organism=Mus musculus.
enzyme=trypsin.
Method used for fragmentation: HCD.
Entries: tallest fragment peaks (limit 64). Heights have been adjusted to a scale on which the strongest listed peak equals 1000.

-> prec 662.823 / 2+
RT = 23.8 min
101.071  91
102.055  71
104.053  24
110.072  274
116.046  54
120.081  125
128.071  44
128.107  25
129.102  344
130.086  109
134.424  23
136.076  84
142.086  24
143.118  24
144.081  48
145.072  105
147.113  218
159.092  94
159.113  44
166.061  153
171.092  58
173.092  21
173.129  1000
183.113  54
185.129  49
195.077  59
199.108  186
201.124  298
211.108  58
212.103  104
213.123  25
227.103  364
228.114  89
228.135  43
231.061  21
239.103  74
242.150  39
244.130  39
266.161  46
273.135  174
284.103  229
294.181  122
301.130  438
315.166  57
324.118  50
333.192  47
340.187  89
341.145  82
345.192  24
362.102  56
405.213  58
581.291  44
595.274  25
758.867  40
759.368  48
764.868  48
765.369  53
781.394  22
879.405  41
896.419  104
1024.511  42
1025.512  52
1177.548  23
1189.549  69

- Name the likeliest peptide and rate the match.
  YHKN[+0.9840]DMLQFK
Probability correct: 0.95
Other contenders: n/a

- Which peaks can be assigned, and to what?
  101.07 [imm. Q], 104.05 [imm. M], 110.07 [imm. H], 120.08 [imm. F], 129.10 [y1-H2O], 130.09 [y1-NH3], 136.08 [imm. Y], 147.11 [y1], 273.14 [a2], 294.18 [y2], 301.13 [b2], 362.10 [internal N[+0.9840]DM], 405.21 [y3-NH3], 581.29 [y9 2+], 781.39 [y6], 896.42 [y7], 1024.51 [y8], 1025.51 [y8 M+1]

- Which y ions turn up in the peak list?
  y1, y2, y6, y7, y8 and y9.

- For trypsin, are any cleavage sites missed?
  1 in total, after K3.